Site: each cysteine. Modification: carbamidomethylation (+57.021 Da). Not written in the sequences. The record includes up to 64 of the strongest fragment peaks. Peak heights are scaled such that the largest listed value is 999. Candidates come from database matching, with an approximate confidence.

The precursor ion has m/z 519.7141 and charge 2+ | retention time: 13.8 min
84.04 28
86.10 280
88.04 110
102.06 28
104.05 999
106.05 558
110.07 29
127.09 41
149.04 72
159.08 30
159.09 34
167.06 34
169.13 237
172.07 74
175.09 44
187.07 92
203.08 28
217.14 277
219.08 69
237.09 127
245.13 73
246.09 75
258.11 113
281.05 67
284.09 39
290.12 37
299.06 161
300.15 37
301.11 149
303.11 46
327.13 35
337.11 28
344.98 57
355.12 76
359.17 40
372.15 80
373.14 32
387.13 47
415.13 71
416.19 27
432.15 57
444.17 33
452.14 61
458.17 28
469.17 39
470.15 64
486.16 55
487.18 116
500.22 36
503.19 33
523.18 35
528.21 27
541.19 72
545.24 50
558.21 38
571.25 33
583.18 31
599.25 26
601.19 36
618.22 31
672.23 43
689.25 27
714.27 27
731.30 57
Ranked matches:
1. IMNGEADAMS (99%)
Modified residues: none
Chemical formula: C40H67N11O17S2
Precursor mass error: -2.1 ppm
Bond coverage: 7 of 9
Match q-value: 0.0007
Taxon: Homo sapiens
Precursor neutral mass: 1037.414 Da
Order not shown by the fragments: I1-M2, A6-D7
Peak identities:
84.04 28 immonium E-H2O
86.10 280 immonium L/I
88.04 110 y1-H2O
102.06 28 immonium E
104.05 999 immonium M
106.05 558 y1
110.07 29 none
127.09 41 none
149.04 72 none
159.08 30 internal GE-CO
159.09 34 none
167.06 34 none
169.13 237 none
172.07 74 internal NG
175.09 44 internal AM-CO
187.07 92 internal GE
203.08 28 internal AM
217.14 277 a2
219.08 69 y2-H2O
237.09 127 y2
245.13 73 b2
246.09 75 internal MN
258.11 113 internal GEA
281.05 67 none
284.09 39 none
290.12 37 y3-H2O
299.06 161 none
300.15 37 none
301.11 149 internal NGE
303.11 46 internal MNG
327.13 35 none
337.11 28 none
344.98 57 none
355.12 76 none
359.17 40 b3
372.15 80 internal NGEA
373.14 32 internal GEAD
387.13 47 none
415.13 71 none
416.19 27 b4
432.15 57 internal MNGE
444.17 33 none
452.14 61 none
458.17 28 none
469.17 39 none
470.15 64 none
486.16 55 none
487.18 116 none
500.22 36 none
503.19 33 none
523.18 35 none
528.21 27 b5-NH3
541.19 72 none
545.24 50 b5
558.21 38 none
571.25 33 none
583.18 31 none
599.25 26 b6-NH3
601.19 36 none
618.22 31 none
672.23 43 none
689.25 27 none
714.27 27 b7-NH3
731.30 57 b7

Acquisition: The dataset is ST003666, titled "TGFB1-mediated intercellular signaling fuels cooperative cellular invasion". The biological material was derived from Homo sapiens. The study asks how leader and follower cell subpopulations, isolated from a collectively invading cancer cell population by image-guided selection (SaGA), communicate during cooperative invasion. Conditioned media from the two subpopulations were compared by label-free proteomics to define differences in their secreted proteins. Protein digestion was performed with trypsin. Spectra from Thermo Orbitrap Fusion Lumos Tribrid, fragmentation method HCD.